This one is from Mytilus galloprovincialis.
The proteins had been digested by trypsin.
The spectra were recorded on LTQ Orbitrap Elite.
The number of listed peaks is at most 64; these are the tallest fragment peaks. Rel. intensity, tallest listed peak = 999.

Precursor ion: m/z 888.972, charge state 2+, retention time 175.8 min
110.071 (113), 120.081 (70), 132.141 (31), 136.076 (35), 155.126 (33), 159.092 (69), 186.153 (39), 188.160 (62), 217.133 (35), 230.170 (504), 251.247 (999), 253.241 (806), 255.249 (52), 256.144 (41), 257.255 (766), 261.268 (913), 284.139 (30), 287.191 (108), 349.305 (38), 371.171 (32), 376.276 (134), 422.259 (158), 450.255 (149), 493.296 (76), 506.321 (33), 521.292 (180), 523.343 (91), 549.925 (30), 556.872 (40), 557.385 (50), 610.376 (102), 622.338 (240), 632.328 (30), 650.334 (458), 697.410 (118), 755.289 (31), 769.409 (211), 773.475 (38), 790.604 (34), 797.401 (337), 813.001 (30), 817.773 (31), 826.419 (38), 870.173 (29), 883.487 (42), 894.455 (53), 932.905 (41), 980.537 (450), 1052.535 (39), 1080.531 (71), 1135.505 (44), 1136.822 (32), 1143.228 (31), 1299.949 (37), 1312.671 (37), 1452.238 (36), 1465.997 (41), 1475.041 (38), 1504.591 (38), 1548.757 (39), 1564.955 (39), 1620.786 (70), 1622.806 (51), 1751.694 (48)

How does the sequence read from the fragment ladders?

Precursor m/z = 888.972, charge = 2+, neutral mass = 1775.929 Da.

y ions: C-terminus first, starting mass water plus a proton (19.018):
y1 376.276: +357.258 = K(+229.16)
y2 523.343: +147.067 = F
y3 610.376: +87.033 = S
y4 697.410: +87.034 = S
y5 883.487: +186.077 = W
y6 980.537: +97.050 = P
Subtract the last y ion from the whole peptide (MH+): 796.40 = unidentified residues

Stepping through the b ions from the N-terminus, beginning from a proton (1.007):
b1 287.191: +286.184 = G with the terminal +229.16
b2 450.255: +163.064 = Y
b3 521.292: +71.037 = A
b4 650.334: +129.042 = E
b5 797.401: +147.067 = F
b6 894.455: +97.054 = P
b7 1080.531: +186.076 = W

The sequence assigned to this spectrum is (tmt)-GYAEFPWSSFK(tmt), and its computed mass is 1775.929 Da.

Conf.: 99%
Annotation: {"120.081": "immonium F", "136.076": "immonium Y", "159.092": "immonium W", "230.170": "intact tag", "287.191": "b1", "371.171": "internal PWS", "376.276": "y1", "422.259": "a2", "450.255": "b2", "493.296": "a3", "506.321": "y2-NH3", "521.292": "b3", "523.343": "y2", "610.376": "y3", "622.338": "a4", "632.328": "b4-H2O", "650.334": "b4", "697.410": "y4", "769.409": "a5", "797.401": "b5", "883.487": "y5", "894.455": "b6", "980.537": "y6", "1052.535": "a7", "1080.531": "b7"}